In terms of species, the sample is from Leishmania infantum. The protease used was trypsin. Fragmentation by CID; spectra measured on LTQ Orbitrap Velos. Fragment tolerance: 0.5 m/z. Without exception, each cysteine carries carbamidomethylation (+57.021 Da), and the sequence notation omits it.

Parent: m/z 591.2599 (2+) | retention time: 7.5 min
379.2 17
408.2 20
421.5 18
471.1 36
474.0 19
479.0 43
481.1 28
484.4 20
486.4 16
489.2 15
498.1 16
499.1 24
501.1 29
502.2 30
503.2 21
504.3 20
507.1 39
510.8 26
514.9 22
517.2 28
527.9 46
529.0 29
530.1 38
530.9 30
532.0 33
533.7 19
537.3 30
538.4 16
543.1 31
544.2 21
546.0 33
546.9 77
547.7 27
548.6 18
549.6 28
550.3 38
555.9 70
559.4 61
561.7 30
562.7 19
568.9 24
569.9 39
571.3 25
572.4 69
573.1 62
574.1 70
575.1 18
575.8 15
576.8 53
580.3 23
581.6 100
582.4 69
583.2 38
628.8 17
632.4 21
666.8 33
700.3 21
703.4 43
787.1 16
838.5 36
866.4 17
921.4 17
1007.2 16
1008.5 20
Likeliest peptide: DEAYAEEQAR 0.90
PTMs: none; Elemental formula: C48H72N14O21; Error: +4.7 ppm; Cleavages seen: 3 of 9; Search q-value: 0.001; Protein: Cilia- and flagella-associated protein 45 (LINF_100018800, A0A6L0WKN5); Protein positions: 288-297; Organism: Leishmania infantum; Precursor neutral mass: 1180.505 Da; Order not shown by the fragments: D1-A3, E6-R10
Explained peaks: 550.3 is b5 | 632.4 is y5 | 703.4 is y6 | 866.4 is y7